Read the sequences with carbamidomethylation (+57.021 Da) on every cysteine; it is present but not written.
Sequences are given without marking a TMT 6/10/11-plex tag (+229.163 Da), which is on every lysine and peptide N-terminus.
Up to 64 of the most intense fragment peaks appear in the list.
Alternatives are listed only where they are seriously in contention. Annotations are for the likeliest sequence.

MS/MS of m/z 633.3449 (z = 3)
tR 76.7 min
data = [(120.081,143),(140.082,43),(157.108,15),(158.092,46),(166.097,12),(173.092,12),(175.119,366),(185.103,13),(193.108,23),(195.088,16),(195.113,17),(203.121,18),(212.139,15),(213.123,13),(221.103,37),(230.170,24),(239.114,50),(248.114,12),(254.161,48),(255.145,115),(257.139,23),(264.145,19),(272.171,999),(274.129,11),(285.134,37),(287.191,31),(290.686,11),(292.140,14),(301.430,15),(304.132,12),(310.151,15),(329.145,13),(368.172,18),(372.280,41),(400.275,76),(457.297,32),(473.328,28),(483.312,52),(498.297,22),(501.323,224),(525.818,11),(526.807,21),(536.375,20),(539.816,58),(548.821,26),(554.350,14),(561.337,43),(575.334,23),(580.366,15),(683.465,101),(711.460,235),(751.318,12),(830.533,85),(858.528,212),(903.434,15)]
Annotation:
175.119	y1
272.171	y2
903.434	y9
287.191	b1
400.275	b2
501.323	b3
711.460	b5
858.528	b6
498.297	b7^2
548.821	b8^2
157.108	y1-18
158.092	y1-17
254.161	y2-18
255.145	y2-17
483.312	b3-18
580.366	b4-18
539.816	b8-18^2
575.334	b9-18^2
372.280	a2
473.328	a3
683.465	a5
830.533	a6
173.092	internal TA
221.103	internal HT-18
239.114	internal HT
257.139	internal FH-28
285.134	internal FH
292.140	internal HTA-18
304.132	internal TAM
310.151	internal HTA
329.145	internal VGGD
120.081	imm F
230.170	cleaved tag
Top hit: GLTPLFHTAMVGGDPR
ID confidence: 99%
Mods: only the fixed ones | Monoisotopic mass: 1897.0083 Da | Precursor mass error: +2.4 ppm | Matched intensity: 89% | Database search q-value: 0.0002 | Source protein: SH3 and multiple ankyrin repeat domains protein 1 (Shank1, D3YZU1) | Location: 280-295 | Protein's organism: Mus musculus | Observed mass: 1897.013 Da | Order not fixed by the main ion series: P4-L5, A9-D14

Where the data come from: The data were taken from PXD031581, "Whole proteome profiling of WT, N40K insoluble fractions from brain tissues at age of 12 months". The sample was sourced from Mus musculus. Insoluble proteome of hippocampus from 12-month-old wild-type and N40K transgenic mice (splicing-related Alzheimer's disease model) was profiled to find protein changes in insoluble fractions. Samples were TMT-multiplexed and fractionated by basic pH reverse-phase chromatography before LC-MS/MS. Conditions of this sample: run type: fraction series; material: hippocampus; time: 12 months of age; extract: RIPA-insoluble fraction (8 M urea, 2% SDS); tmt mix: wild type and N40K transgenic; fraction: 30. Digestion was done with trypsin. These are HCD spectra acquired on Q Exactive HF.